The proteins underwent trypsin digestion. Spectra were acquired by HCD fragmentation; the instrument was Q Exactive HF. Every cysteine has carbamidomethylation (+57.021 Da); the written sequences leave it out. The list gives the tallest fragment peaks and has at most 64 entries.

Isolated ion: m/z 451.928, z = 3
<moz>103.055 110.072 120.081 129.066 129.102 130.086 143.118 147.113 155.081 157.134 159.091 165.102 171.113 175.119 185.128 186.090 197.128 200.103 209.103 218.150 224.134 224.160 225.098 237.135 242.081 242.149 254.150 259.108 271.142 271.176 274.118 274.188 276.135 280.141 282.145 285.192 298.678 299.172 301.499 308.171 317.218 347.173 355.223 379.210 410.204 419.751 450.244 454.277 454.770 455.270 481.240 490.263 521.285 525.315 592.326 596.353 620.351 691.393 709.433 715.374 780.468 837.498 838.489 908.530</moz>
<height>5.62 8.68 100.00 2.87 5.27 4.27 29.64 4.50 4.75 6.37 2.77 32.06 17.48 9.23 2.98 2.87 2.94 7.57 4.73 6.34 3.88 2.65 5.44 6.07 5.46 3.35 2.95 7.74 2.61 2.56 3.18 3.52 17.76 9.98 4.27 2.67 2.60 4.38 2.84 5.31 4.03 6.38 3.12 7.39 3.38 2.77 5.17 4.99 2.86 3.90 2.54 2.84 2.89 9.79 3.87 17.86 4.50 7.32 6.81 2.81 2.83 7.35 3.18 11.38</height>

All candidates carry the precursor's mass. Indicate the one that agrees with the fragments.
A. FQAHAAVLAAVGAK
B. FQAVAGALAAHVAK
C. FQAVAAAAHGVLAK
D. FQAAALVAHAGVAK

Option: B; peptide: FQAVAGALAAHVAK. Matches (b and y ions) = 4 for A, 15 for B, 7 for C and 5 for D.

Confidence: 0.99
Explained peaks: 120.081 Imm-F | 143.118 int(AV-28) | 596.353 y6 | 276.135 b2 | 171.113 int(AV) | 908.530 y10 | 280.141 int(AAH) | 525.315 y5 | 110.072 Imm-H | 259.108 b2-17 | 200.103 int(QA) | 379.210 int(AAHV) | 837.498 y9 | 709.433 y7 | 347.173 b3 | 157.134 int(AL-28) | 218.150 y2 | 237.135 int(HV) | 308.171 int(AHV) | 129.102 y1-18 | 454.277 y4 | 209.103 int(AH) | 147.113 y1 | 299.172 int(QAV) | 130.086 y1-17 | 317.218 y3 | 242.149 int(AVA) | 355.223 y7^2+ | 185.128 int(AL) | 129.066 int(AG) | 454.770 y10^2+ | 780.468 y8 | 298.678 y6^2+